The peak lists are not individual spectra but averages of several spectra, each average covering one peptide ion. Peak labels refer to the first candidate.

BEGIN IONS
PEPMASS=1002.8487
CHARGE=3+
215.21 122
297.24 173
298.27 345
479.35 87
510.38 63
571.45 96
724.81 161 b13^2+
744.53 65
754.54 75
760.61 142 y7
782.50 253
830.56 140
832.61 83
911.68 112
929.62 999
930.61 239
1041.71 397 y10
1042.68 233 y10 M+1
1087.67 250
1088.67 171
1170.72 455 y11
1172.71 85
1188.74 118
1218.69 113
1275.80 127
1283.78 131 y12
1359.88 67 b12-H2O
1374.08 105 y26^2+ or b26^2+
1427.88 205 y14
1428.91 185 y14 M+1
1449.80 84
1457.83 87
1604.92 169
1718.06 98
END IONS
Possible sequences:
* M(ox)ITPYFALTHSVAMGSIEIPAQGSEVIK [75%]
* MITPYFALTHSVAM(ox)GSIEIPAQGSEVIK [15%]
Localization is not certain.

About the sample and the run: Sample organism: Zea mays. Precursors were fragmented using HCD. Fragments were measured at unit resolution, so match them within 0.5 m/z.